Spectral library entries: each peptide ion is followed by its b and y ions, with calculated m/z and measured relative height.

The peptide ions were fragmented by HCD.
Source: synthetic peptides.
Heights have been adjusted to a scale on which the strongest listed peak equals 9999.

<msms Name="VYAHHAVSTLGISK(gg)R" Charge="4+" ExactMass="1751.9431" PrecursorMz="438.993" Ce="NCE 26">
<masses>175.12 252.65 263.14 304.65 309.19 337.70 340.17 389.70 394.24 417.26 433.22 471.24 483.74 488.28 497.61 504.29 540.29 551.97 568.80 573.34 608.29 617.37 625.34 641.86 674.39 679.33 778.40 787.48 865.43 888.53 966.48 1136.58</masses>
<heights>600 900 600 100 1100 800 500 900 600 1200 700 200 2199 200 500 9999 900 500 4199 200 300 2500 200 200 5297 700 700 400 200 100 300 300</heights>
<annotation>"y1" "y3++" "b2" "b5++" "y4++" "y5++" "b6++" "b7++" "y6++" "y2" "b8++" "b4" "b9++" "y8++" "y13+++" "y3" "b10++" "y14+++" "b11++" "y10++" "b5" "y4" "b12++" "y11++" "y5" "b6" "b7" "y6" "b8" "y7" "b9" "b11"</annotation>
</msms>

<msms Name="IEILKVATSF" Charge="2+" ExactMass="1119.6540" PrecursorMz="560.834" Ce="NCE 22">
<masses>166.09 243.13 253.12 354.17 356.22 425.20 439.77 469.30 478.29 504.29 524.27 597.40 652.37 696.47 765.45 767.50 868.55 878.53 955.58 1007.58</masses>
<heights>1800 9999 2099 900 2099 200 800 1000 400 200 300 100 1400 300 2300 700 800 5800 700 800</heights>
<annotation>"y1" "b2" "y2" "y3" "b3" "y4" "y8++" "b4" "b9++" "y9++" "y5" "b5" "y6" "b6" "y7" "b7" "b8" "y8" "b9" "y9"</annotation>
</msms>

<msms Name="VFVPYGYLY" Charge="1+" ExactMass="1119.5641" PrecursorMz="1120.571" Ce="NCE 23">
<masses>247.14 346.21 443.27 606.33 663.35 775.37 826.41 874.43 939.50</masses>
<heights>200 200 100 400 600 9999 2199 1100 2300</heights>
<annotation>"b2" "b3" "b4" "b5" "b6" "y6" "b7" "y7" "b8"</annotation>
</msms>

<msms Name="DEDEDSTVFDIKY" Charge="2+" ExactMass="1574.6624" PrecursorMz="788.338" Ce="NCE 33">
<masses>182.08 245.08 310.18 360.10 423.26 489.15 538.29 604.17 685.36 784.42 885.47 972.50 1087.53 1216.57 1331.60</masses>
<heights>600 9999 8598 7299 2900 1000 2800 1700 3701 1200 800 1800 2400 900 2300</heights>
<annotation>"y1" "b2" "y2" "b3" "y3" "b4" "y4" "b5" "y5" "y6" "y7" "y8" "y9" "y10" "y11"</annotation>
</msms>

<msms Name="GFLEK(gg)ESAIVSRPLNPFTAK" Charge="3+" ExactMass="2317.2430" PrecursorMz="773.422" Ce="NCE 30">
<masses>147.11 205.10 218.15 318.18 319.20 447.22 563.32 565.82 615.35 671.90 689.36 707.41 716.38 750.93 815.45 818.40 878.47 887.50 936.52 1000.53 1001.04 1057.58 1089.56 1188.63 1229.70</masses>
<heights>1200 3100 1000 2400 1000 800 1200 700 1100 900 1400 1800 300 5400 9999 400 600 600 7699 400 7597 3100 300 900 700</heights>
<annotation>"y1" "b2" "y2" "b3" "y3" "b4" "y5" "y10++" "y11++" "y12++" "b5" "y13++" "b12++" "y14++" "y15++" "b6" "b15++" "y8" "y16++" "b17++" "y17++" "y18++" "b9" "b10" "y11"</annotation>
</msms>

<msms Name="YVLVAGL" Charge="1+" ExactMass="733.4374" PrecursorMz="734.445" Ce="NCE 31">
<masses>132.10 189.12 260.16 263.14 359.23 376.22 475.29 546.33</masses>
<heights>300 1400 1300 9999 1000 8300 1100 500</heights>
<annotation>"y1" "y2" "y3" "b2" "y4" "b3" "b4" "b5"</annotation>
</msms>

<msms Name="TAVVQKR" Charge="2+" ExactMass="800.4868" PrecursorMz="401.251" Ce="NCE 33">
<masses>173.09 175.12 265.67 272.16 303.21 315.21 350.73 431.27 530.34 629.41 700.45</masses>
<heights>5898 4299 900 1100 1000 1999 800 4699 9999 8700 1899</heights>
<annotation>"b2" "y1" "y4++" "b3" "y2" "y5++" "y6++" "y3" "y4" "y5" "y6"</annotation>
</msms>

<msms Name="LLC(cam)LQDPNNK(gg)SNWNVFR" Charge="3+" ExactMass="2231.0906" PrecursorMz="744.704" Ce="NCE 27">
<masses>175.12 227.18 322.19 387.21 421.26 500.29 535.30 582.80 628.35 721.38 743.38 745.37 802.88 835.42 840.43 849.41 866.91 922.45 923.45 1003.47 1164.59 1489.73</masses>
<heights>2099 2300 2099 2800 1000 800 1800 500 500 1800 1100 9999 1999 1899 1000 1100 1800 3701 3501 4599 600 1600</heights>
<annotation>"y1" "b2" "y2" "b3" "y3" "b4" "y4" "y8++" "b5" "y5" "b6" "y11++" "y12++" "y6" "b7" "b13++" "y13++" "y7" "y14++" "y15++" "y8" "y11"</annotation>
</msms>

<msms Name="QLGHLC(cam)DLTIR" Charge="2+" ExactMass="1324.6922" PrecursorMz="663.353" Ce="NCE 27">
<masses>175.12 242.15 288.20 299.17 389.25 436.23 502.33 514.27 542.78 549.31 599.32 617.36 777.39 824.37 890.48 937.46 1027.54 1084.56 1197.64</masses>
<heights>4099 1800 700 600 1200 1100 5898 5400 8100 1200 2900 1999 9198 900 9999 500 1999 8100 300</heights>
<annotation>"y1" "b2" "y2" "b3" "y3" "b4" "y4" "y8++" "y9++" "b5" "y10++" "y5" "y6" "b7" "y7" "b8" "y8" "y9" "y10"</annotation>
</msms>

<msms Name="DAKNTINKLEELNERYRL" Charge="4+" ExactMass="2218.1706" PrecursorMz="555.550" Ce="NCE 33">
<masses>132.10 187.07 265.63 288.20 304.19 315.17 322.17 368.71 425.73 429.21 445.57 451.27 482.27 488.27 499.79 526.29 530.26 546.79 563.98 597.66 607.37 611.31 635.68 643.34 667.86 678.38 702.06 731.90 757.38 788.93 845.47 885.48 895.99 953.01</masses>
<heights>800 1400 300 200 900 700 100 100 800 700 400 400 2199 1100 600 1300 2800 3601 400 700 100 9999 2300 600 7201 1600 200 1899 300 3401 600 200 400 300</heights>
<annotation>"y1" "b2" "b5++" "y2" "y4++" "b3" "b6++" "y5++" "y6++" "b4" "y10+++" "y3" "y7++" "y11+++" "b9++" "y12+++" "b5" "y8++" "y13+++" "y14+++" "y4" "y9++" "y15+++" "b6" "y10++" "y16+++" "y17+++" "y11++" "b7" "y12++" "y13++" "b8" "y14++" "y15++"</annotation>
</msms>

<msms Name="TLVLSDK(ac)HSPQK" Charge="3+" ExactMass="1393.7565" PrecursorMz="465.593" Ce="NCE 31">
<masses>147.11 215.14 314.21 372.22 383.71 441.23 459.26 484.74 541.29 590.82 596.32 647.36 766.42 881.45 968.48 1081.56</masses>
<heights>2600 8900 1000 3798 1400 1700 3899 8700 9999 8300 2199 400 2099 2199 8798 1100</heights>
<annotation>"y1" "b2" "b3" "y3" "y6++" "y7++" "y4" "y8++" "y9++" "y10++" "y5" "y11++" "y6" "y7" "y8" "y9"</annotation>
</msms>

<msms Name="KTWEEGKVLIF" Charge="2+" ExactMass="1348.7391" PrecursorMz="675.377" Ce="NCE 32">
<masses>166.09 230.15 279.17 416.23 430.22 479.75 536.30 545.27 560.81 592.84 619.42 674.31 676.44 731.34 805.48 859.43 934.52 958.50 1071.58 1120.60 1184.67 1221.65</masses>
<heights>4599 3200 7797 1200 1000 3798 9999 2400 200 3401 400 3200 1200 2800 800 7201 1200 5800 7402 1400 600 800</heights>
<annotation>"y1" "b2" "y2" "b3" "b7++" "b8++" "b9++" "b4" "y9++" "b10++" "y5" "b5" "y6" "b6" "y7" "b7" "y8" "b8" "b9" "y9" "b10" "y10"</annotation>
</msms>

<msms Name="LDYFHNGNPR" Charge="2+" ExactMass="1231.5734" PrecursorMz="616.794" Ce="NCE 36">
<masses>175.12 229.12 272.17 347.67 386.21 392.18 421.21 443.24 502.74 557.28 560.25 676.31 694.34 790.35 841.41 847.37 961.42 1004.47 1119.50</masses>
<heights>900 3401 2099 7597 400 1500 1999 4199 1100 9999 900 400 9799 100 4199 100 300 1800 1000</heights>
<annotation>"y1" "b2" "y2" "y6++" "y3" "b3" "y7++" "y4" "y8++" "y5" "y9++" "b5" "y6" "b6" "y7" "b7" "b8" "y8" "y9"</annotation>
</msms>

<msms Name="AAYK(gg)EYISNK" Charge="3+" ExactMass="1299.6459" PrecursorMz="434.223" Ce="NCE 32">
<masses>143.08 147.11 261.16 306.14 348.19 461.27 477.24 498.26 579.79 624.34 677.33 753.38 995.52</masses>
<heights>3300 2199 2800 600 9999 4799 700 800 500 3200 800 3798 800</heights>
<annotation>"b2" "y1" "y2" "b3" "y3" "y4" "b7++" "y7++" "y8++" "y5" "b5" "y6" "y7"</annotation>
</msms>